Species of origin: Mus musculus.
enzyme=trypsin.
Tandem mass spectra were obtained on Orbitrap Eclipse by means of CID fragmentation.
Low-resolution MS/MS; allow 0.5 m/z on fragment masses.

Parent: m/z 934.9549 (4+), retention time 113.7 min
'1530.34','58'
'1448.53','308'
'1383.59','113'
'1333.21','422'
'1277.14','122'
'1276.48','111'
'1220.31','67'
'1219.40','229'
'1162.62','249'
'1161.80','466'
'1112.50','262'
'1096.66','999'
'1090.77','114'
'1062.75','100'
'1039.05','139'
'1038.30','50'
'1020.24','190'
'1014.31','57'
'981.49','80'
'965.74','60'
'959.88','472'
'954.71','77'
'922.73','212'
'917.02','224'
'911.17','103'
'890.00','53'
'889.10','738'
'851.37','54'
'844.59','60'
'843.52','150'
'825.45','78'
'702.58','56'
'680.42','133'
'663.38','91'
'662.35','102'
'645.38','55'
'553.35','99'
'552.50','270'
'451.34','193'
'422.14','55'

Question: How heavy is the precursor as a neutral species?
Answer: It comes to 3735.790 Da, via (m/z − 1.00728) × 4.

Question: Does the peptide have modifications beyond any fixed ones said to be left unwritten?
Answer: Yes, record a TMTpro tag on the N-terminus, carbamidomethylation on C14 and a TMTpro tag on K26.

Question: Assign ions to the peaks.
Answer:
451.34,y1
552.50,y2
680.42,y3
843.52,y4
422.14,y4 2+
889.10,y12 2+
702.58,b4
1038.30,b15 2+
1112.50,b16 2+
1161.80,b17 2+
1219.40,b18 2+
1276.48,b19 2+
1383.59,b21 2+
662.35,y3-H2O
825.45,y4-H2O
954.71,y5-H2O
959.88,y13-H2O 2+
553.35,y2 isotope
844.59,y4 isotope

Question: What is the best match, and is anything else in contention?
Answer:
1. (tmtpro)-IANVPNTEEDEHFC(cam)DFVDNLTEYQTK(tmtpro) - 0.99

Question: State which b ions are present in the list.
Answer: b4, b15, b16, b17, b18, b19 and b21.

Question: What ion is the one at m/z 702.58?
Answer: That peak, m/z 702.58, is b4: the first 4 residues (IANV), charge 1+.